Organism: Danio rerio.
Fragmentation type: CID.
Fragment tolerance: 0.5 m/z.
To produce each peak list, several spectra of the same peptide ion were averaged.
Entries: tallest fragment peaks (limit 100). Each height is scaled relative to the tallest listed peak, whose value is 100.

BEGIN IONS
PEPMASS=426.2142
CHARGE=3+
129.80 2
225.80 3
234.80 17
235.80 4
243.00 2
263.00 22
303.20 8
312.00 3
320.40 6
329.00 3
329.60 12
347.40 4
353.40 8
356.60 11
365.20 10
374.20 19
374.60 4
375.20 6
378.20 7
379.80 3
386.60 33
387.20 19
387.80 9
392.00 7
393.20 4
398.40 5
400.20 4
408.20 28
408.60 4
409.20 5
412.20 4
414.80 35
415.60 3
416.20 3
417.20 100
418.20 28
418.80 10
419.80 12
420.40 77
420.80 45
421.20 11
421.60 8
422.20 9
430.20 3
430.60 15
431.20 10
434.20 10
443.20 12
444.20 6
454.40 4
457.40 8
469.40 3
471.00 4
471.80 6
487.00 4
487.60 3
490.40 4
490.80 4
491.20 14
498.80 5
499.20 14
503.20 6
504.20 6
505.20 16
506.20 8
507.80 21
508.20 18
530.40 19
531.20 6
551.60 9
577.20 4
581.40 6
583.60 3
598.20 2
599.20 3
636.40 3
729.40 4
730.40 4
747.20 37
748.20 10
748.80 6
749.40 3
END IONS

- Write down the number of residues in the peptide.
  10 residues long.

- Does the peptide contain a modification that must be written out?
  No, there is none to report.

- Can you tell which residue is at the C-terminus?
  Arginine (R).

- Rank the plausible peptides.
  #1 DFEINQLNQR [firm, 99%]

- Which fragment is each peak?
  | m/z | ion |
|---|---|
| 303.20 | y2 |
| 417.20 | y3 |
| 530.40 | y4 |
| 329.60 | y5 2+ |
| 386.60 | y6 2+ |
| 443.20 | y7 2+ |
| 507.80 | y8 2+ |
| 263.00 | b2 |
| 392.00 | b3 |
| 505.20 | b4 |
| 747.20 | b6 |
| 430.60 | b7 2+ |
| 551.60 | b9 2+ |
| 365.20 | b6-H2O 2+ |
| 374.20 | b6 2+ or b3-H2O |
| 420.40 | p-H2O 3+ |
| 418.20 | y3 isotope |
| 748.20 | b6 isotope |

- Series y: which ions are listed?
  y2, y3, y4, y5, y6, y7 and y8.

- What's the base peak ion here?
  The peak at m/z 417.20 belongs to y3, i.e. the last 3 residues (NQR), charge 1+.

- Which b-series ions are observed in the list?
  b2, b3, b4, b6, b7 and b9.

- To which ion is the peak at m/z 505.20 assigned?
  It is b4 at m/z 505.20: the first 4 residues (DFEI), charge 1+.